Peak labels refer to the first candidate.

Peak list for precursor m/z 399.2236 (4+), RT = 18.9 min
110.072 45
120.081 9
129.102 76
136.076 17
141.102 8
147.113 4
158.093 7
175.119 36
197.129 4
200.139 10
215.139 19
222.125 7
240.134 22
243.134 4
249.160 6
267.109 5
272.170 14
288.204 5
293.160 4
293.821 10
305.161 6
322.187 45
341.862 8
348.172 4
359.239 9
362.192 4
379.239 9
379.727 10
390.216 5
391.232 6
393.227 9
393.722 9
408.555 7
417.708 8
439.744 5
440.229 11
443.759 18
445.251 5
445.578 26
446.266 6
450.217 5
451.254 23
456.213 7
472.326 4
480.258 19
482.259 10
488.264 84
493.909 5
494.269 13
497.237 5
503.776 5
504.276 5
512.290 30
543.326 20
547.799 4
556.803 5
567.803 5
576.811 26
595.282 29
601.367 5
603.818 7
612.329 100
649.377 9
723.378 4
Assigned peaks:
mz,ion
110.072,immonium H
158.093,y1-17
175.119,y1
200.139,int KA
215.139,a2
243.134,b2
267.109,int EH
288.204,y2
341.862,y8^3+
359.239,y3
379.239,y6^2+
408.555,y10^3+
443.759,y7^2+
451.254,y11^3+
472.326,y4
494.269,y12^3+
503.776,y8-17^2+
504.276,y8-17^2+ isotope
512.290,y8^2+
567.803,y9-18^2+
576.811,y9^2+
601.367,y5
603.818,y10-17^2+
612.329,y10^2+
Sequence: LEKAEHERELALR
Probability correct: 0.99
Modifications: none | Elemental formula: C68H116N22O22 | Bond coverage: 12 of 12 | Neutral mass: 1592.865 Da | Stretches of unproven order: none

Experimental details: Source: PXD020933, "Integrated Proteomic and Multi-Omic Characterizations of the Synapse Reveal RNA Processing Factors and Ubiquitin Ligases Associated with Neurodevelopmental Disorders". Organisms in this study: Homo sapiens and Mus musculus. Proteolysis: trypsin. Which instrument and fragmentation? Q Exactive and HCD.